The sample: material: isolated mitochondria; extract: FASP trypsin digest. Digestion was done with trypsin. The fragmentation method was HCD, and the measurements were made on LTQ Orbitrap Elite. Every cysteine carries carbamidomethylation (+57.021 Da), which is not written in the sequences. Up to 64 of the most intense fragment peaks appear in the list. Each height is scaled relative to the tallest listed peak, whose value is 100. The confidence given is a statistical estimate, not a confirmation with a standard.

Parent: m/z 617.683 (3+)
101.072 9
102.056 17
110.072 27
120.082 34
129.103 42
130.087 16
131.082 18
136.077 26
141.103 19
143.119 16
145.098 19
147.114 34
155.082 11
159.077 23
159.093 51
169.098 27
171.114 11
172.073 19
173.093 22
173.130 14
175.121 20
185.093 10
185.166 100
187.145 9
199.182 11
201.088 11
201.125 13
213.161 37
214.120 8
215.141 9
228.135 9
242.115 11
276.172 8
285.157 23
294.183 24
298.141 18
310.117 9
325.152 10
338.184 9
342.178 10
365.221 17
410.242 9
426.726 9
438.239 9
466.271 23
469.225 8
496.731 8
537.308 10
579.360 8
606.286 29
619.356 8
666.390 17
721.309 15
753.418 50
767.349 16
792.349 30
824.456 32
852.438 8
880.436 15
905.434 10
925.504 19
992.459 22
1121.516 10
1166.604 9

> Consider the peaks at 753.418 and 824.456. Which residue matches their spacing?
The spacing comes out at 71.038. That corresponds to alanine (A), residue mass 71.037.

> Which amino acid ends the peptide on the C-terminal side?
Lysine, written K.

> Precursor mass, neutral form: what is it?
The m/z less the proton mass (1.00728), all multiplied by 3, is 1850.027 Da.

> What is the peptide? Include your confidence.
LVNGLGLTGTTASSLTAFK
Assignment confidence: 0.99

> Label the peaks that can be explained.
imm. F: 120.082
y1-H2O+: 129.103
y1-NH3+: 130.087
y1+: 147.114
a2+: 185.166
b2+: 213.161
internal GLG: 228.135
y2-H2O+: 276.172
internal NGL: 285.157
y2+: 294.183
internal NGLG: 342.178
y3+: 365.221
y4+: 466.271
b6-NH3+: 537.308
y6+: 666.390
y7+: 753.418
y8+: 824.456
y9+: 925.504
y12-H2O+: 1166.604

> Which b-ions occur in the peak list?
b2.